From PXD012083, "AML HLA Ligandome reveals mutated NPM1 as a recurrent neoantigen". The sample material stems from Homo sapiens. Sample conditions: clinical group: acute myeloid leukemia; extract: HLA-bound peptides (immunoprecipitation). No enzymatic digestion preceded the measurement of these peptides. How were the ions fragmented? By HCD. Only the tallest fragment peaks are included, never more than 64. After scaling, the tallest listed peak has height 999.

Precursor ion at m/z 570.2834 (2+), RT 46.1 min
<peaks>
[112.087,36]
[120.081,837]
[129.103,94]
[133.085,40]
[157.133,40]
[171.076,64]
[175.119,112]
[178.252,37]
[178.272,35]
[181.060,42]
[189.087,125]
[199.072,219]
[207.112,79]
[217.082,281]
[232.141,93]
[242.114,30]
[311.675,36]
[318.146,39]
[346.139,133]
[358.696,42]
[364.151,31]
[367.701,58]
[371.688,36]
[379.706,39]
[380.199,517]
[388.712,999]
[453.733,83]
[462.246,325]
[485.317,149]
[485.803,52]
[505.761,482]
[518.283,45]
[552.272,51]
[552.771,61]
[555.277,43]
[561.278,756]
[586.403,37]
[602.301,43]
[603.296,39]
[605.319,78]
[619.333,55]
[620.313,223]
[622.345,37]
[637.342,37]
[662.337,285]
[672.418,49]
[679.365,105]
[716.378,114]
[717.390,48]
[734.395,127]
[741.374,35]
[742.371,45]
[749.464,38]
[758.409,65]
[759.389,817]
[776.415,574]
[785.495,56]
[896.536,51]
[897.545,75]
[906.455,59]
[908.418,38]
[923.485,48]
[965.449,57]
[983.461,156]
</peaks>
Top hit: ESFPGSFRGR, probability 0.99
Molecular formula: C50H74N16O15 | Precursor error: +0.3 ppm | Share of listed intensity explained: 77% | Backbone bonds with an ion: 7 of 9 | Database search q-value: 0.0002 | Species: Homo sapiens
Peak labels:
112.09	Imm-R-NH3
120.08	Imm-F
175.12	y1
189.09	a2
199.07	b2-H2O
217.08	b2
232.14	y2
242.11	internal PGS
311.68	y5++
346.14	b3-H2O
364.15	b3
379.71	y7-H2O++
380.20	y7-NH3++
388.71	y7++
453.73	y8-NH3++
462.25	y8++
505.76	y9++
518.28	y4-NH3
561.28	prec-H2O++
602.30	internal PGSFRG
605.32	y5-NH3
622.35	y5
662.34	y6-NH3
679.37	y6
758.41	y7-H2O
759.39	y7-NH3
776.42	y7
906.46	y8-NH3
908.42	b8
923.49	y8
965.45	b9